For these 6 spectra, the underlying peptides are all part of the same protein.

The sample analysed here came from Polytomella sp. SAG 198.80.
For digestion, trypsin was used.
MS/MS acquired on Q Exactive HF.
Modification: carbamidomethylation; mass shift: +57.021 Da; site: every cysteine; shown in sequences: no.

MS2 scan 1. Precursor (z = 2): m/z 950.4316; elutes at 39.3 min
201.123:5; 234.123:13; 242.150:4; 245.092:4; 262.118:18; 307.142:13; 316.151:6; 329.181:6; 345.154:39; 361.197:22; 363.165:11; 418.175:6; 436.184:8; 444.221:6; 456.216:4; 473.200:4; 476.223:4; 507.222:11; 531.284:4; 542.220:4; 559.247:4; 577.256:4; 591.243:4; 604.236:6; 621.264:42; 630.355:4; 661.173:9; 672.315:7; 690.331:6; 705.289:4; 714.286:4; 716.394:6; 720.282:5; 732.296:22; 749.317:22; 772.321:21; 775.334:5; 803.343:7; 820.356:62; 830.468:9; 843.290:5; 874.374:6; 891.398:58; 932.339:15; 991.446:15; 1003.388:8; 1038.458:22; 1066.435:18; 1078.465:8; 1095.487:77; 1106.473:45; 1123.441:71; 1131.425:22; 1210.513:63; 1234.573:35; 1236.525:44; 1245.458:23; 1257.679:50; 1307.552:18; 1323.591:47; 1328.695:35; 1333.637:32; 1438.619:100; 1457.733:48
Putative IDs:
1. NFTVDLDGFAAQNAECK (prob. 0.99)
Fragment matches:
201.123:5 <internal TV>; 234.123:13 <a2>; 242.150:4 <unassigned>; 245.092:4 <b2-17>; 262.118:18 <b2>; 307.142:13 <y2>; 316.151:6 <internal TVD>; 329.181:6 <unassigned>; 345.154:39 <b3-18>; 361.197:22 <unassigned>; 363.165:11 <b3>; 418.175:6 <y3-18>; 436.184:8 <y3>; 444.221:6 <b4-18>; 456.216:4 <unassigned>; 473.200:4 <unassigned>; 476.223:4 <unassigned>; 507.222:11 <y4>; 531.284:4 <unassigned>; 542.220:4 <unassigned>; 559.247:4 <b5-18>; 577.256:4 <b5>; 591.243:4 <unassigned>; 604.236:6 <y5-17>; 621.264:42 <y5>; 630.355:4 <unassigned>; 661.173:9 <unassigned>; 672.315:7 <unassigned>; 690.331:6 <unassigned>; 705.289:4 <unassigned>; 714.286:4 <unassigned>; 716.394:6 <unassigned>; 720.282:5 <unassigned>; 732.296:22 <y6-17>; 749.317:22 <y6>; 772.321:21 <unassigned>; 775.334:5 <unassigned>; 803.343:7 <unassigned>; 820.356:62 <y7>; 830.468:9 <unassigned>; 843.290:5 <unassigned>; 874.374:6 <y8-17>; 891.398:58 <y8>; 932.339:15 <unassigned>; 991.446:15 <b9-18>; 1003.388:8 <unassigned>; 1038.458:22 <y9>; 1066.435:18 <unassigned>; 1078.465:8 <y10-17>; 1095.487:77 <y10>; 1106.473:45 <unassigned>; 1123.441:71 <unassigned>; 1131.425:22 <unassigned>; 1210.513:63 <y11>; 1234.573:35 <unassigned>; 1236.525:44 <unassigned>; 1245.458:23 <unassigned>; 1257.679:50 <unassigned>; 1307.552:18 <unassigned>; 1323.591:47 <y12>; 1328.695:35 <unassigned>; 1333.637:32 <unassigned>; 1438.619:100 <y13>; 1457.733:48 <unassigned>

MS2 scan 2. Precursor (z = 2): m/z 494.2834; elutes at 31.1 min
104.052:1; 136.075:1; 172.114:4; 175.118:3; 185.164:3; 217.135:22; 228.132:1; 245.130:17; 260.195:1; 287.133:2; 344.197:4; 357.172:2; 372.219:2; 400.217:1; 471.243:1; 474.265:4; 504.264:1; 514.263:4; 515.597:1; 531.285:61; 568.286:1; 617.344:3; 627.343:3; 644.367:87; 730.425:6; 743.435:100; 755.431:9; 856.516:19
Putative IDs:
1. MLVIGGLER (prob. 0.99)
Fragment matches:
104.052:1 <imm(M)>; 136.075:1 <unassigned>; 172.114:4 <unassigned>; 175.118:3 <y1>; 185.164:3 <unassigned>; 217.135:22 <a2>; 228.132:1 <internal IGG>; 245.130:17 <b2>; 260.195:1 <unassigned>; 287.133:2 <y2-17>; 344.197:4 <b3>; 357.172:2 <internal GGLE>; 372.219:2 <y7^2>; 400.217:1 <y3-17>; 471.243:1 <unassigned>; 474.265:4 <y4>; 504.264:1 <unassigned>; 514.263:4 <y5-17>; 515.597:1 <unassigned>; 531.285:61 <y5>; 568.286:1 <unassigned>; 617.344:3 <unassigned>; 627.343:3 <y6-17>; 644.367:87 <y6>; 730.425:6 <unassigned>; 743.435:100 <y7>; 755.431:9 <unassigned>; 856.516:19 <y8>

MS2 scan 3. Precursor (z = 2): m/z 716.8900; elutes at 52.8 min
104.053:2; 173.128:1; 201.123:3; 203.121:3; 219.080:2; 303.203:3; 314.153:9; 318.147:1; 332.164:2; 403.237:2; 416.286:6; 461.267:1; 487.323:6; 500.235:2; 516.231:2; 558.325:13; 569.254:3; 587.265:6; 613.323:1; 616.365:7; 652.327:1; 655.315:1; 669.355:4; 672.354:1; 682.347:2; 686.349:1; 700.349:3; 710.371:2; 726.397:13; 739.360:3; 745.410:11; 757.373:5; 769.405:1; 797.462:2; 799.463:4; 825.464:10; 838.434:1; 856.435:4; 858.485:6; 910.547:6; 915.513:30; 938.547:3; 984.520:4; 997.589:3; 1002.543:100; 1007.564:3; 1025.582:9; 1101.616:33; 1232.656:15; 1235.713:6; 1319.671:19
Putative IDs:
1. ISMVSGLEEALGVK (prob. 0.99)
Fragment matches:
104.053:2 <imm(M)>; 173.128:1 <a2>; 201.123:3 <b2>; 203.121:3 <unassigned>; 219.080:2 <internal SM>; 303.203:3 <y3>; 314.153:9 <b3-18>; 318.147:1 <internal SMV>; 332.164:2 <b3>; 403.237:2 <unassigned>; 416.286:6 <y4>; 461.267:1 <unassigned>; 487.323:6 <y5>; 500.235:2 <unassigned>; 516.231:2 <unassigned>; 558.325:13 <unassigned>; 569.254:3 <unassigned>; 587.265:6 <unassigned>; 613.323:1 <unassigned>; 616.365:7 <y6>; 652.327:1 <unassigned>; 655.315:1 <unassigned>; 669.355:4 <unassigned>; 672.354:1 <unassigned>; 682.347:2 <unassigned>; 686.349:1 <unassigned>; 700.349:3 <unassigned>; 710.371:2 <unassigned>; 726.397:13 <unassigned>; 739.360:3 <unassigned>; 745.410:11 <y7>; 757.373:5 <unassigned>; 769.405:1 <unassigned>; 797.462:2 <unassigned>; 799.463:4 <unassigned>; 825.464:10 <unassigned>; 838.434:1 <unassigned>; 856.435:4 <unassigned>; 858.485:6 <y8>; 910.547:6 <unassigned>; 915.513:30 <y9>; 938.547:3 <unassigned>; 984.520:4 <unassigned>; 997.589:3 <unassigned>; 1002.543:100 <y10>; 1007.564:3 <unassigned>; 1025.582:9 <unassigned>; 1101.616:33 <y11>; 1232.656:15 <y12>; 1235.713:6 <unassigned>; 1319.671:19 <y13>

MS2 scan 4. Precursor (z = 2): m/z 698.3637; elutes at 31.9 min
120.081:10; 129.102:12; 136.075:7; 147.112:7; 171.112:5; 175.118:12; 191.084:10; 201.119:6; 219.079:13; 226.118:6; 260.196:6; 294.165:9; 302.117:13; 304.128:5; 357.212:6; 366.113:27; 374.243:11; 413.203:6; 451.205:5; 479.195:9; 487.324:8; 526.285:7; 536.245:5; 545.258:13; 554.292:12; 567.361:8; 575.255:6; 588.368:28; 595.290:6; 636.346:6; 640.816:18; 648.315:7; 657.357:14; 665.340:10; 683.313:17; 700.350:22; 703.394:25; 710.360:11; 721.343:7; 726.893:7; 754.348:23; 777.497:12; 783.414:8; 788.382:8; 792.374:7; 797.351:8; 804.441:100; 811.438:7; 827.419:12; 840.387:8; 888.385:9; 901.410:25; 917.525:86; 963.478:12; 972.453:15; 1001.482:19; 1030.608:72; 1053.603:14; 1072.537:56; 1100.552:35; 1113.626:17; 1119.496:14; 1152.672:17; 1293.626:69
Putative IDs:
1. M[+15.9949]AM[+15.9949]LLTDTINIK (prob. 0.99)
Fragment matches:
120.081:10 <unassigned>; 129.102:12 <y1-18>; 136.075:7 <unassigned>; 147.112:7 <y1>; 171.112:5 <unassigned>; 175.118:12 <unassigned>; 191.084:10 <a2>; 201.119:6 <unassigned>; 219.079:13 <b2>; 226.118:6 <unassigned>; 260.196:6 <y2>; 294.165:9 <unassigned>; 302.117:13 <b3-64>; 304.128:5 <unassigned>; 357.212:6 <y3-17>; 366.113:27 <b3>; 374.243:11 <unassigned>; 413.203:6 <unassigned>; 451.205:5 <a4>; 479.195:9 <b4>; 487.324:8 <y4>; 526.285:7 <unassigned>; 536.245:5 <unassigned>; 545.258:13 <unassigned>; 554.292:12 <unassigned>; 567.361:8 <unassigned>; 575.255:6 <unassigned>; 588.368:28 <y5>; 595.290:6 <unassigned>; 636.346:6 <unassigned>; 640.816:18 <unassigned>; 648.315:7 <unassigned>; 657.357:14 <unassigned>; 665.340:10 <unassigned>; 683.313:17 <unassigned>; 700.350:22 <unassigned>; 703.394:25 <y6>; 710.360:11 <unassigned>; 721.343:7 <unassigned>; 726.893:7 <unassigned>; 754.348:23 <unassigned>; 777.497:12 <unassigned>; 783.414:8 <unassigned>; 788.382:8 <unassigned>; 792.374:7 <unassigned>; 797.351:8 <unassigned>; 804.441:100 <y7>; 811.438:7 <unassigned>; 827.419:12 <unassigned>; 840.387:8 <unassigned>; 888.385:9 <unassigned>; 901.410:25 <unassigned>; 917.525:86 <y8>; 963.478:12 <unassigned>; 972.453:15 <unassigned>; 1001.482:19 <unassigned>; 1030.608:72 <y9>; 1053.603:14 <unassigned>; 1072.537:56 <unassigned>; 1100.552:35 <unassigned>; 1113.626:17 <unassigned>; 1119.496:14 <b10-17>; 1152.672:17 <unassigned>; 1293.626:69 <unassigned>
Further peaks fit a co-eluting peptide: DKVFEPIHLLGK [z=2] - 567.361 y5 | 777.497 y7 | 1053.603 y9 | 1152.672 y10

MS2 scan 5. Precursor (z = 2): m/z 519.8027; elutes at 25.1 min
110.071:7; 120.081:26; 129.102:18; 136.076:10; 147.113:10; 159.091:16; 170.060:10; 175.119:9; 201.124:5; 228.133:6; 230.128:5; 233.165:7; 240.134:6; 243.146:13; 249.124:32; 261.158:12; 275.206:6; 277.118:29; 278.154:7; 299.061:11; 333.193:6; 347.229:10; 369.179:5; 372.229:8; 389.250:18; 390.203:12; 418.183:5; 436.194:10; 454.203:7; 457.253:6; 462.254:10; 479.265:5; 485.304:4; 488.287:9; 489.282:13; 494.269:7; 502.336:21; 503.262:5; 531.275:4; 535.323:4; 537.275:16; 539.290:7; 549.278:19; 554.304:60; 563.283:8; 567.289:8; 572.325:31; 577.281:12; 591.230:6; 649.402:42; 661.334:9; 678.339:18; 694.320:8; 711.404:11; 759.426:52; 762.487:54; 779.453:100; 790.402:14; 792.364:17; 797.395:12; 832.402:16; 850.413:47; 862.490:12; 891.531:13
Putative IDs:
1. FELFINKK (prob. 0.99)
Fragment matches:
110.071:7 <unassigned>; 120.081:26 <imm(F)>; 129.102:18 <y1-18>; 136.076:10 <unassigned>; 147.113:10 <y1>; 159.091:16 <unassigned>; 170.060:10 <unassigned>; 175.119:9 <unassigned>; 201.124:5 <unassigned>; 228.133:6 <unassigned>; 230.128:5 <unassigned>; 233.165:7 <unassigned>; 240.134:6 <unassigned>; 243.146:13 <unassigned>; 249.124:32 <a2>; 261.158:12 <unassigned>; 275.206:6 <y2>; 277.118:29 <b2>; 278.154:7 <unassigned>; 299.061:11 <unassigned>; 333.193:6 <unassigned>; 347.229:10 <unassigned>; 369.179:5 <unassigned>; 372.229:8 <unassigned>; 389.250:18 <y3>; 390.203:12 <b3>; 418.183:5 <unassigned>; 436.194:10 <unassigned>; 454.203:7 <unassigned>; 457.253:6 <unassigned>; 462.254:10 <unassigned>; 479.265:5 <unassigned>; 485.304:4 <y4-17>; 488.287:9 <internal LFIN>; 489.282:13 <unassigned>; 494.269:7 <unassigned>; 502.336:21 <y4>; 503.262:5 <unassigned>; 531.275:4 <unassigned>; 535.323:4 <unassigned>; 537.275:16 <b4>; 539.290:7 <unassigned>; 549.278:19 <unassigned>; 554.304:60 <unassigned>; 563.283:8 <unassigned>; 567.289:8 <unassigned>; 572.325:31 <unassigned>; 577.281:12 <unassigned>; 591.230:6 <unassigned>; 649.402:42 <y5>; 661.334:9 <unassigned>; 678.339:18 <unassigned>; 694.320:8 <unassigned>; 711.404:11 <unassigned>; 759.426:52 <unassigned>; 762.487:54 <y6>; 779.453:100 <unassigned>; 790.402:14 <unassigned>; 792.364:17 <unassigned>; 797.395:12 <unassigned>; 832.402:16 <unassigned>; 850.413:47 <unassigned>; 862.490:12 <unassigned>; 891.531:13 <y7>
Further peaks fit a co-eluting peptide: HGATSIINLELM[+15.9949]PKPPANR [z=4] - 175.119 y1 | 454.203 b5 | 457.253 y4 | 554.304 y5 | 567.289 b6 | 779.453 y7

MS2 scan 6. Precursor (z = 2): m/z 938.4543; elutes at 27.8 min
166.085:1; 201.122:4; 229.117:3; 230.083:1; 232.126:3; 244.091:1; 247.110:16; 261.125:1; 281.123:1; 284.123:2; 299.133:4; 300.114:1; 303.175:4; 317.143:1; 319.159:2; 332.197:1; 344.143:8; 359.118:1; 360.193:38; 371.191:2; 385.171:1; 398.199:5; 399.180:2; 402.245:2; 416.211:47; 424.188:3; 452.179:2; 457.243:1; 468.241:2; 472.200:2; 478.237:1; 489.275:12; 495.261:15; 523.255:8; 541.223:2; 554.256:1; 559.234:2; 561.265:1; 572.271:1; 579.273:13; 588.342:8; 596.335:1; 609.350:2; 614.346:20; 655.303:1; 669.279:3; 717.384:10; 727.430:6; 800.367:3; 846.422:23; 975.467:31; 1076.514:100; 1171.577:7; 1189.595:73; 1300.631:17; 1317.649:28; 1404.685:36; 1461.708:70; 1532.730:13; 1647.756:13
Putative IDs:
1. DIDAGSQLTEEEVSVAGR (prob. 0.99)
Fragment matches:
166.085:1 <unassigned>; 201.122:4 <a2>; 229.117:3 <b2>; 230.083:1 <unassigned>; 232.126:3 <unassigned>; 244.091:1 <internal DAG>; 247.110:16 <unassigned>; 261.125:1 <unassigned>; 281.123:1 <unassigned>; 284.123:2 <unassigned>; 299.133:4 <unassigned>; 300.114:1 <unassigned>; 303.175:4 <y3>; 317.143:1 <unassigned>; 319.159:2 <unassigned>; 332.197:1 <unassigned>; 344.143:8 <b3>; 359.118:1 <unassigned>; 360.193:38 <unassigned>; 371.191:2 <unassigned>; 385.171:1 <unassigned>; 398.199:5 <unassigned>; 399.180:2 <unassigned>; 402.245:2 <y4>; 416.211:47 <unassigned>; 424.188:3 <unassigned>; 452.179:2 <unassigned>; 457.243:1 <unassigned>; 468.241:2 <unassigned>; 472.200:2 <b5>; 478.237:1 <unassigned>; 489.275:12 <y5>; 495.261:15 <unassigned>; 523.255:8 <unassigned>; 541.223:2 <b6-18>; 554.256:1 <unassigned>; 559.234:2 <b6>; 561.265:1 <unassigned>; 572.271:1 <unassigned>; 579.273:13 <unassigned>; 588.342:8 <y6>; 596.335:1 <unassigned>; 609.350:2 <unassigned>; 614.346:20 <unassigned>; 655.303:1 <unassigned>; 669.279:3 <b7-18>; 717.384:10 <y7>; 727.430:6 <unassigned>; 800.367:3 <b8>; 846.422:23 <y8>; 975.467:31 <y9>; 1076.514:100 <y10>; 1171.577:7 <y11-18>; 1189.595:73 <y11>; 1300.631:17 <y12-17>; 1317.649:28 <y12>; 1404.685:36 <y13>; 1461.708:70 <y14>; 1532.730:13 <y15>; 1647.756:13 <y16>

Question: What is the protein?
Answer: Lysine--tRNA ligase (PPAR00522_LOCUS17326, A0A7S0YMZ5, Polytomella parva).

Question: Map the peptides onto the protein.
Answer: DIDAGSQLTEEEVSVAGR (172-189), NFTVDLDGFAAQNAECK (220-236), MLVIGGLER (365-373), ISMVSGLEEALGVK (453-466), FELFINKK (543-550), MAMLLTDTINIK (611-622).

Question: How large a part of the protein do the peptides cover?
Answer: They account for 78 of the protein's 633 residues (12%).